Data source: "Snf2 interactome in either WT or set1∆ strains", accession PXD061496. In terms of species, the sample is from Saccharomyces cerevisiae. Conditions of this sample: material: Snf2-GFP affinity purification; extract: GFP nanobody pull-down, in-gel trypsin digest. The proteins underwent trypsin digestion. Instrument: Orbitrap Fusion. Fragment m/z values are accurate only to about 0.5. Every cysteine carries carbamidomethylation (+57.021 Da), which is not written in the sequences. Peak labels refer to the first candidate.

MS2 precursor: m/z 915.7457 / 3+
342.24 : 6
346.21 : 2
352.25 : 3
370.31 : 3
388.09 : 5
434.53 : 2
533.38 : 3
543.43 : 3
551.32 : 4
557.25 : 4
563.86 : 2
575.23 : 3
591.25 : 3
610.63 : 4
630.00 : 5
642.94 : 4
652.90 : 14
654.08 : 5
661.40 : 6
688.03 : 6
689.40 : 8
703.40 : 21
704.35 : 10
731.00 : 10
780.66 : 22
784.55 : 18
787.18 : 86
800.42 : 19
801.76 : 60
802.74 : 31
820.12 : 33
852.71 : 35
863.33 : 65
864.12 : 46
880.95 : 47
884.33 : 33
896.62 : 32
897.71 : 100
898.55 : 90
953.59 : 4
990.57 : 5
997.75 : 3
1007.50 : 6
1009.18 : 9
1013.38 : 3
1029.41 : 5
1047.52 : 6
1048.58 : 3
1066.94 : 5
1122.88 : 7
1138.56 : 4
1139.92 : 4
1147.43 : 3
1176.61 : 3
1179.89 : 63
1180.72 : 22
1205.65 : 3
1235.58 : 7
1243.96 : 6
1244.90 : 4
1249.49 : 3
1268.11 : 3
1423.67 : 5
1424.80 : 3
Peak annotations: y6 at 703.40 | y6^2 at 352.25 | y9 at 1047.52 | y10 at 1176.61 | y11^2 at 652.90 | y13^2 at 731.00 | y18^2 at 1009.18 | y21^2 at 1179.89 | b3 at 388.09 | b22^2 at 1249.49 | y9-H2O at 1029.41 | b10-H2O at 1138.56 | b13-H2O at 1423.67 | y6 M+1 at 704.35 | y9 M+1 at 1048.58 | b13-H2O M+1 at 1424.80
Possible peptides:
1. EEEPEN(+0.98)NTVIEGVKEESQPDENTK | possible, 45%
2. EEEPENN(+0.98)TVIEGVKEESQPDENTK | unlikely, 25%
Observed mass: 2744.215 Da